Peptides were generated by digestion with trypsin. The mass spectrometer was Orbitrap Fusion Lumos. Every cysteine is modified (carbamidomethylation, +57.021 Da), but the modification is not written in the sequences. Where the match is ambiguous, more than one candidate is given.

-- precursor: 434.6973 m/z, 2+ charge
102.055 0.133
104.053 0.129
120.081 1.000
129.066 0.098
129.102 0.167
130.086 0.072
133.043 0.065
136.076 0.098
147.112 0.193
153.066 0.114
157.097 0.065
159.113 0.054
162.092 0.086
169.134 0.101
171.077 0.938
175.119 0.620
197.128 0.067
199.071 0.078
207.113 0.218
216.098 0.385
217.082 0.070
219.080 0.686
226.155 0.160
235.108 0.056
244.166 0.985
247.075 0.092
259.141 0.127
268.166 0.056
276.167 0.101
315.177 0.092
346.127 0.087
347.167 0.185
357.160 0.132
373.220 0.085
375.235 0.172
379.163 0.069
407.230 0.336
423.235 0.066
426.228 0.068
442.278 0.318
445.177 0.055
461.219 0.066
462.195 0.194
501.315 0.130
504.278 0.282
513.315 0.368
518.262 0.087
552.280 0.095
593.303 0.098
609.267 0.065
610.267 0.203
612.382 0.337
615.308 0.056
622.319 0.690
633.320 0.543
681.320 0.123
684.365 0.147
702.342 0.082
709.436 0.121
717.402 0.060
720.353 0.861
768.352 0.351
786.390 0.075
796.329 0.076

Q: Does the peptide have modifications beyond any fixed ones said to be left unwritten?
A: Nope.

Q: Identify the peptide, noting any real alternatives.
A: DMSQYPK
Posterior probability: 0.95
Could also be: n/a

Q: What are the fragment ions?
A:
imm M	104.053
y1-H2O+	129.102
y1-NH3+	130.086
imm Y	136.076
y1+	147.112
a2+	219.080
y2-H2O+	226.155
y2+	244.166
b2+	247.075
int(SQY)	379.163
y3+	407.230
y4-NH3+	518.262
y5+	622.319
Further peaks fit a co-eluting peptide: FSEEVTR [z=2] - y1+ 175.119, b2+ 235.108, y2+ 276.167, y3+ 375.235, y4+ 504.278, y5+ 633.320, y6+ 720.353